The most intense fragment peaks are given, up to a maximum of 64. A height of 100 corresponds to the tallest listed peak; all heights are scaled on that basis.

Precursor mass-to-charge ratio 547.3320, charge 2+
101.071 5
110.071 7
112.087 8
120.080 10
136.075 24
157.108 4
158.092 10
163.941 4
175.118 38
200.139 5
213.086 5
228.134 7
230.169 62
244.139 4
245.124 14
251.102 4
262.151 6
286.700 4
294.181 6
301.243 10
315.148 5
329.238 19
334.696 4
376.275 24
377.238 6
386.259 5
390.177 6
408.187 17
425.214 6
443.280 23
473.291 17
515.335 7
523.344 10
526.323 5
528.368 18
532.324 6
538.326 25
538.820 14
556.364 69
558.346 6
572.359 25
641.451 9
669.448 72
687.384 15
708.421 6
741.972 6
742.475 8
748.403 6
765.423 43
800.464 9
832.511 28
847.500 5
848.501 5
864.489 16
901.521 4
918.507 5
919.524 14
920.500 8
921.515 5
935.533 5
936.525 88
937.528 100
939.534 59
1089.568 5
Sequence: (tmt)-VNLIYSR
Estimated confidence: 99%
Modifications: a TMT 6/10/11-plex tag on the N-terminus; Molecular formula: C47[13C]4H85N12[15N]O13; Theoretical neutral mass: 1092.6494 Da; Precursor error: +0.0 ppm; Explained intensity: 51%; Order not fixed by the main ion series: none
Ion assignments: {"b4": 669.448, "b3": 556.364, "intact tag": 230.169, "y6": 765.423, "y1": 175.118, "b5": 832.511, "prec-H2O++": 538.326, "immonium Y": 136.075, "b2": 443.280, "b1": 329.238, "a3": 528.368, "y3-NH3": 408.187, "y2-NH3": 245.124, "prec-NH3++": 538.820, "y1-NH3": 158.092, "a1": 301.243, "a4": 641.451, "immonium R-NH3": 112.087, "int. NL": 228.134, "y6-NH3": 748.403, "y2": 262.151, "y3": 425.214, "int. NL-CO": 200.139, "int. YS": 251.102, "y1-H2O": 157.108, "y2-H2O": 244.139}

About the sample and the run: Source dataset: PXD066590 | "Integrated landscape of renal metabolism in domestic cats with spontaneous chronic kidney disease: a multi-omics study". Species of origin: Felis catus. Experimental condition: material: kidney medulla. Proteolysis was carried out with trypsin. The mass spectrometer was Orbitrap Fusion Lumos.